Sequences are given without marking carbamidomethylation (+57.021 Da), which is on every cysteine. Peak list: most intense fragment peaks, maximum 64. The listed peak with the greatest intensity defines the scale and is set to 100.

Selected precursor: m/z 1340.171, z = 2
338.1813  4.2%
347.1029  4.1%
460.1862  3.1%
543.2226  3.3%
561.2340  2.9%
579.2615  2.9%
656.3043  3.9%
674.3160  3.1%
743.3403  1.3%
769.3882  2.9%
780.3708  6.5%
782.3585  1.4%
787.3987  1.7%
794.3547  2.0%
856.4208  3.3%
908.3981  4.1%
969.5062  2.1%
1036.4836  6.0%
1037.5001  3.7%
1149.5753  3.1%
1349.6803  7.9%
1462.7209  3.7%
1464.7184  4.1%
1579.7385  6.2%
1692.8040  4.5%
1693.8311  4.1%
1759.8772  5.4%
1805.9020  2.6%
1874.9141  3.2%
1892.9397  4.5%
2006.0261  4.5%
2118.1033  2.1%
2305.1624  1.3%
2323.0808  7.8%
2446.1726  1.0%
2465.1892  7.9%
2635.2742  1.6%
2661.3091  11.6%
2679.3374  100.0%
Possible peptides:
#1 TICGEILSLLDDSLIKNSQSEESK, 99%
Matched intensity: 79%
Backbone bonds with an ion: 16 of 23
Protein: 14-3-3 domain-containing protein (NEMVEDRAFT_v1g104509, A7S4S2)
Taxon: Nematostella vectensis
Annotation:
347.1029 int(CGE)
460.1862 int(ICGE)
543.2226 b5-18
561.2340 b5
579.2615 y5
656.3043 b6-18
674.3160 b6
769.3882 b7-18
787.3987 b7
794.3547 y7
856.4208 b8-18
908.3981 y8
969.5062 b9-18
1036.4836 y9
1149.5753 y10
1349.6803 y12
1464.7184 y13
1579.7385 y14
1692.8040 y15
1805.9020 y16
1874.9141 y17-18
1892.9397 y17
2006.0261 y18
2305.1624 y21
2446.1726 b22
2465.1892 y22
2679.3374 precursor

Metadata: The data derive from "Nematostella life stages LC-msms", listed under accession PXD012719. The sample under study is from Nematostella vectensis. Digested with trypsin. The mass spectrometer used for acquisition was Q Exactive. Fragment peaks have been charge-reduced to 1+ wherever their charge could be determined.